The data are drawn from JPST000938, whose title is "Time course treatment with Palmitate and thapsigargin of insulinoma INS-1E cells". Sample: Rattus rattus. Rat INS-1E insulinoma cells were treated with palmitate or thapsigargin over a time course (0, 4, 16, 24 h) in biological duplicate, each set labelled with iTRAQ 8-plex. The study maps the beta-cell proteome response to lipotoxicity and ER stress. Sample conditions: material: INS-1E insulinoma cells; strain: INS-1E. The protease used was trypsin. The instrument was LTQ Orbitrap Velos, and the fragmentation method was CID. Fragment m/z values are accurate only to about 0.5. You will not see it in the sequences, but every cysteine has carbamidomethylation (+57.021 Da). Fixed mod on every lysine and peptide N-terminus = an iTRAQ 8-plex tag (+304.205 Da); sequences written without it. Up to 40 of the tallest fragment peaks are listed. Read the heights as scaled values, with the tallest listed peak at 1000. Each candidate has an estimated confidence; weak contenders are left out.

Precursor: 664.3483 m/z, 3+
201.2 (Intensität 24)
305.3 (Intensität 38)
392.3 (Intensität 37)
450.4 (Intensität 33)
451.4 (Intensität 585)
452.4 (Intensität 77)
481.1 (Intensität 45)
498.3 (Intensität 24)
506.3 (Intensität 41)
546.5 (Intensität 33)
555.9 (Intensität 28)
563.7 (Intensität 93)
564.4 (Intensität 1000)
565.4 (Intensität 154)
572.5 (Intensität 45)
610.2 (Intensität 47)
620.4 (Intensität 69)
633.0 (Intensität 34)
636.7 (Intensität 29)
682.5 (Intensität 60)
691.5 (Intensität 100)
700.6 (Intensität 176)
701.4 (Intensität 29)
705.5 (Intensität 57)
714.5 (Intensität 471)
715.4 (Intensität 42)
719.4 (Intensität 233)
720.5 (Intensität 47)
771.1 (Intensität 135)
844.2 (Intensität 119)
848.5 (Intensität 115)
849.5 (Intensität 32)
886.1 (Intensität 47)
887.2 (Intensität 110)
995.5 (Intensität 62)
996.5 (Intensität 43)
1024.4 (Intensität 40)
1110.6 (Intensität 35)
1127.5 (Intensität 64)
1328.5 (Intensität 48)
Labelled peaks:
y1+ 451.4
y2+ 564.4
y6++ 572.5
b1+ 392.3
b2+ 506.3
b3+ 620.4
b4+ 719.4
b5+ 848.5
b6+ 995.5
b6++ 498.3
b7+ 1110.6
b7++ 555.9
b8+ 1328.5
b9++ 714.5
b10++ 771.1
b9-H2O++ 705.5
a4+ 691.5
y6-H2O++ or y6-NH3++ 563.7
y1+ 13C 452.4
y2+ 13C 565.4
b4+ 13C 720.5
b5+ 13C 849.5
Leading candidate: SNNVEM[Oxidation]DW[Dioxidation]VLK (confidence 0.90)
Mods: oxidation on M6 and dioxidation on W8 | Formula: C72[13C]14H139N21[15N]2O28S | Theoretical neutral mass: 1990.0291 Da | Cleavages seen: 10 of 10